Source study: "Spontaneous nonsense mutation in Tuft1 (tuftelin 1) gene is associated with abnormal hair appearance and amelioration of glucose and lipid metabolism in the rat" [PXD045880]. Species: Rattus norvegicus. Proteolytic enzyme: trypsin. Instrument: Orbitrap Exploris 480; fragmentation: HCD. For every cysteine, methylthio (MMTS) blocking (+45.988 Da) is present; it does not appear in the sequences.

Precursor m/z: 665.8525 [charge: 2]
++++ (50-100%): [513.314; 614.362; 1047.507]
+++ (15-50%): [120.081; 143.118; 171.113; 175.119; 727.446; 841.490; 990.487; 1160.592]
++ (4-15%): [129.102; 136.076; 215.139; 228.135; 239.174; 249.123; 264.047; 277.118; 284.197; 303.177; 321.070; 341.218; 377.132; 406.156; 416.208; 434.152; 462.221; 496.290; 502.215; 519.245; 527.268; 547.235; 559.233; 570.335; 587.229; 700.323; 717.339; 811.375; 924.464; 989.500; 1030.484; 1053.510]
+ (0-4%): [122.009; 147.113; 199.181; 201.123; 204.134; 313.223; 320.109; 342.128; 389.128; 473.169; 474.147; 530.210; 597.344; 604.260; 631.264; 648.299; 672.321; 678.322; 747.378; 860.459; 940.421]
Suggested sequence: GLLGCNITPLQR - 99%
Monoisotopic mass: 1329.6897 Da | Precursor error: +0.6 ppm | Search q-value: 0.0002 | Source protein: 26S proteasome non-ATPase regulatory subunit 9 (Psmd9, Q9WTV5) | Position in protein: 211-222 | Measured neutral mass: 1329.690 Da | Residues the ladder does not order: G1-L2, P9-L10
Explained peaks: 175.119 [y1]; 303.177 [y2]; 513.314 [y4]; 614.362 [y5]; 727.446 [y6]; 841.490 [y7]; 990.487 [y8]; 1047.507 [y9]; 1160.592 [y10]; 171.113 [b2]; 284.197 [b3]; 341.218 [b4]; 604.260 [b6]; 717.339 [b7]; 496.290 [y4-NH3]; 1030.484 [y9-NH3]; 587.229 [b6-NH3]; 700.323 [b7-NH3]; 143.118 [a2]; 313.223 [a4]; 215.139 [int(IT)]; 228.135 [int(NI)]; 264.047 [int(CN)]; 320.109 [int(LGC)]; 321.070 [int(GCN)]; 377.132 [int(CNI)]; 434.152 [int(LGCN)]